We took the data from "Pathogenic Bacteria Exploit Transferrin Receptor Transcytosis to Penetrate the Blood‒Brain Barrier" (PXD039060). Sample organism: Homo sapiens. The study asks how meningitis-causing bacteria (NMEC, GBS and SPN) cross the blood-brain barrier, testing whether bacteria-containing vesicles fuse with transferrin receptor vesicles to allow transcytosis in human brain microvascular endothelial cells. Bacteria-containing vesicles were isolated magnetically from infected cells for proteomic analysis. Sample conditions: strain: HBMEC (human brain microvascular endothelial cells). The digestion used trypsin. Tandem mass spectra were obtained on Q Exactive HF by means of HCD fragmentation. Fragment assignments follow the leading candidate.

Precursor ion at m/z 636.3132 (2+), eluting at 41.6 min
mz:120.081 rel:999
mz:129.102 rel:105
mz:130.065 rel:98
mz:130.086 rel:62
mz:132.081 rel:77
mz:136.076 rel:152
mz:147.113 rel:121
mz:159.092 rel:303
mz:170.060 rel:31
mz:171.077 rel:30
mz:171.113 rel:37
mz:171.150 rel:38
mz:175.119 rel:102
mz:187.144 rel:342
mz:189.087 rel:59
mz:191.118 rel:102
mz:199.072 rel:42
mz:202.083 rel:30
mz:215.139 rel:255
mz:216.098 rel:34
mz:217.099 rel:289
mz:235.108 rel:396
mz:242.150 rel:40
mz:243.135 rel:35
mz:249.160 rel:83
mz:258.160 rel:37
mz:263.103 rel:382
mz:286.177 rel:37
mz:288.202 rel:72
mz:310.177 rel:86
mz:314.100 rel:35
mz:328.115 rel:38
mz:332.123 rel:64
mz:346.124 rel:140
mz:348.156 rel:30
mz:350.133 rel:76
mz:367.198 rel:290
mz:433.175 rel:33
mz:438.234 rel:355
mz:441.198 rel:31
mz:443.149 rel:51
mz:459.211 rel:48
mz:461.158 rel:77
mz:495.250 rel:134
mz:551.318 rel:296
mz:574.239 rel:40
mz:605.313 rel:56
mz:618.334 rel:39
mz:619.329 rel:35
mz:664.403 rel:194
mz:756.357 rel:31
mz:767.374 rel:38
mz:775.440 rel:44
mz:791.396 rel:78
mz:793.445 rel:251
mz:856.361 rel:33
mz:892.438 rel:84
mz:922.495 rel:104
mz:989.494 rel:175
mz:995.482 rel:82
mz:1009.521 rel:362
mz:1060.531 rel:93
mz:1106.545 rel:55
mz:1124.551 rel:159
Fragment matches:
120.081,immonium F
129.102,y1-H2O
130.086,y1-NH3
136.076,immonium Y
147.113,y1
215.139,int EI-CO
235.108,a2
242.150,int LAG
243.135,int EI
263.103,b2
310.177,y2
328.115,int SEE-H2O
332.123,b3-H2O
346.124,int SEE
350.133,b3
367.198,y3
438.234,y4
459.211,int SEEI
551.318,y5
664.403,y6
775.440,y7-H2O
793.445,y7
922.495,y8
1009.521,y9
1106.545,y10-H2O
1124.551,y10
Interpretation: FDSEEILAGYK (99%)
PTMs: none
Calculated monoisotopic mass: 1270.6081 Da
Precursor mass error: +2.9 ppm
Backbone bonds with an ion: 10 of 10
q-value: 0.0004
Protein: Asparagine--tRNA ligase, cytoplasmic (NARS1, O43776)
Cleavage: one end was not made by the enzyme